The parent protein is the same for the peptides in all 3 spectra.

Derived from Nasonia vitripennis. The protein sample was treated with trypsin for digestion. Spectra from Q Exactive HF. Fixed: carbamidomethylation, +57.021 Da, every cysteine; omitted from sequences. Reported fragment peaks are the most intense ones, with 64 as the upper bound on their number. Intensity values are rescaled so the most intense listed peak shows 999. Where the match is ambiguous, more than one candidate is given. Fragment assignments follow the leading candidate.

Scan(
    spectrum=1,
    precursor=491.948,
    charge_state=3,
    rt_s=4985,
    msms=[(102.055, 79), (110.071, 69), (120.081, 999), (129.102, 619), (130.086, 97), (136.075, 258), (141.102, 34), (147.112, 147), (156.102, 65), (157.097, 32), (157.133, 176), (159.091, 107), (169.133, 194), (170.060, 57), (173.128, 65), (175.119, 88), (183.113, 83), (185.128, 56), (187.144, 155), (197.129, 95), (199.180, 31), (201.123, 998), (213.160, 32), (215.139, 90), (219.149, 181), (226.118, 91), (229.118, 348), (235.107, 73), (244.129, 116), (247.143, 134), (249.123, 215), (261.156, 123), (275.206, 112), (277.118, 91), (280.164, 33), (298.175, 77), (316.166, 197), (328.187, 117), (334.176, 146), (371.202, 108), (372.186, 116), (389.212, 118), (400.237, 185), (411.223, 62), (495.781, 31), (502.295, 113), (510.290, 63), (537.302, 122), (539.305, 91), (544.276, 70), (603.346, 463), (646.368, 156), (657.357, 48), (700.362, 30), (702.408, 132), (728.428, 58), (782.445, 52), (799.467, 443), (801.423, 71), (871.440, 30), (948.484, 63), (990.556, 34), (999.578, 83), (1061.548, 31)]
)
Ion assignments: 147.11 [y1], 261.16 [y2], 389.21 [y3], 502.30 [y4], 603.35 [y5], 702.41 [y6], 799.47 [y7], 400.24 [y7 2+], 999.58 [y9], 229.12 [b2], 328.19 [b3], 129.10 [y1-H2O], 130.09 [y1-NH3], 244.13 [y2-NH3], 371.20 [y3-H2O], 372.19 [y3-NH3], 782.45 [y7-NH3], 544.28 [b5-H2O], 657.36 [b6-H2O], 201.12 [a2], 169.13 [internal PV-CO], 187.14 [internal TI-CO], 197.13 [internal PV], 213.16 [internal IV], 215.14 [internal TI], 219.15 [internal VF-CO], 235.11 [internal FS], 247.14 [internal VF], 280.16 [internal SLP-H2O], 298.18 [internal SLP], 316.17 [internal VFS-H2O], 334.18 [internal VFS], 120.08 [imm(F)]
Leading candidate: DIVFSLPVTIQNK - 99%

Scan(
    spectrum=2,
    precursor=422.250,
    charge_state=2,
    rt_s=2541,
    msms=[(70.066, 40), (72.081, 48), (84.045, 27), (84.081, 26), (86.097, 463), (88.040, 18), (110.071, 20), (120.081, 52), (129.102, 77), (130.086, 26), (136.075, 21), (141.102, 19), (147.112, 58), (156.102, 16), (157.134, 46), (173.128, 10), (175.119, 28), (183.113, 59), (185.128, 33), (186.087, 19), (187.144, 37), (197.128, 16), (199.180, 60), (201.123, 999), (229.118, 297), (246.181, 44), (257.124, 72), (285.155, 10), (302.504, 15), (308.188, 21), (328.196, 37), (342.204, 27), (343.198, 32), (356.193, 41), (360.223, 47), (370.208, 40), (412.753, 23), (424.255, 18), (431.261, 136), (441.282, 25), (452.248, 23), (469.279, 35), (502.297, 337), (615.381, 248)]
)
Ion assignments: 147.11 [y1], 246.18 [y2], 360.22 [y3], 431.26 [y4], 502.30 [y5], 615.38 [y6], 229.12 [b2], 342.20 [b3], 129.10 [y1-H2O], 130.09 [y1-NH3], 343.20 [y3-NH3], 88.04 [a1], 201.12 [a2], 157.13 [internal LA-CO], 185.13 [internal LA], 186.09 [internal AN], 257.12 [internal AAN], 285.16 [internal ANV], 356.19 [internal AANV], 370.21 [internal LAAN], 72.08 [imm(V)], 84.08 [imm(K-NH3)], 86.10 [imm(L/I)]
Leading candidate: DLLAANVK - 99%

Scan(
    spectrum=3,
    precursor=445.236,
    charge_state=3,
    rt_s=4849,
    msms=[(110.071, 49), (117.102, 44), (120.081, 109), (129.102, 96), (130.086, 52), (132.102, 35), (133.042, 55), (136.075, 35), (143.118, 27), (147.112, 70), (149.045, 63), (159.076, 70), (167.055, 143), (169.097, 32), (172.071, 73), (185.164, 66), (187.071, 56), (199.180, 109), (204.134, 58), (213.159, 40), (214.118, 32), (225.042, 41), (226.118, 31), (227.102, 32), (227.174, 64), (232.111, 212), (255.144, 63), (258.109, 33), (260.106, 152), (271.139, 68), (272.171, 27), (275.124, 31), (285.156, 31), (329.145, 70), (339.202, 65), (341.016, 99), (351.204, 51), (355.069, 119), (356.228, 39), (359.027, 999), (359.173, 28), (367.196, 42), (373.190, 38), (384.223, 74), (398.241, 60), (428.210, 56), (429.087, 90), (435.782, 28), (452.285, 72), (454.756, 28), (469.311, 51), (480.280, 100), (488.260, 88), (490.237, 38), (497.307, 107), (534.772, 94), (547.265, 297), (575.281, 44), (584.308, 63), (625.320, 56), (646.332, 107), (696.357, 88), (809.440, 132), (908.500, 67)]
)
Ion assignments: 272.17 [y2], 547.27 [y5], 646.33 [y6], 187.07 [b2], 258.11 [b3], 329.15 [b4], 428.21 [b5], 575.28 [b6], 255.14 [y2-NH3], 159.08 [a2], 120.08 [imm(F)]
Leading candidate: DAAAVFLVGSMPR - 99%

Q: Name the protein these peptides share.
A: Malate dehydrogenase (100119291, A0A7M7G6L7).

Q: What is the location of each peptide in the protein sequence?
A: DAAAVFLVGSMPR (80-92), DLLAANVK (100-107), DIVFSLPVTIQNK (282-294).

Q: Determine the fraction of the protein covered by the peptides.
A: 34 of 332 residues, which is 10%.